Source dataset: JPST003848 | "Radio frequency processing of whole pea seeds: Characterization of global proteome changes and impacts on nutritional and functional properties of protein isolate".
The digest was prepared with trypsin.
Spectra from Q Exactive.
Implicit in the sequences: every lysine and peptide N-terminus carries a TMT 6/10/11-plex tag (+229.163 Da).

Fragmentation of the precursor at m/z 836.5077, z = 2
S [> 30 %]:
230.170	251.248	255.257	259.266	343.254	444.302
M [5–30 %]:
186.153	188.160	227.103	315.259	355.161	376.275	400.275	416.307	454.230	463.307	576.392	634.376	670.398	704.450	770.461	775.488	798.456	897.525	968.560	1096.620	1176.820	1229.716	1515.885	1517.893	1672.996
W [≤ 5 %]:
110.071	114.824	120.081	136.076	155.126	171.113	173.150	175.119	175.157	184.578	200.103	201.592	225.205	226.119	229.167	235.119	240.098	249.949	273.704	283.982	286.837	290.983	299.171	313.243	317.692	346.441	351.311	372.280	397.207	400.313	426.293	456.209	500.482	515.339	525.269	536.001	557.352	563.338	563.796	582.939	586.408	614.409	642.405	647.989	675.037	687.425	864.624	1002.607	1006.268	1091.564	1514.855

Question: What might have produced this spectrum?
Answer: LTPEQVAQISK
Confidence: 99%
Other contenders: -

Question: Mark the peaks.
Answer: cleaved tag 230.170, b1 343.254, b2 444.302, y2 463.307, a1 315.259, b5 798.456, int. PEQ 355.161, y5 775.488, y1 376.275, y3 576.392, y4 704.450, b6 897.525, b4 670.398, a2 416.307, a5 770.461, int. PEQV 454.230, b8 1096.620, b7 968.560, y4-NH3 687.425, y7 1002.607, int. PEQVA 525.269, int. QVA 299.171, int. TPEQ 456.209, a4 642.405, b2-H2O 426.293

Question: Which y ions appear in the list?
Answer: y1, y2, y3, y4, y5 and y7.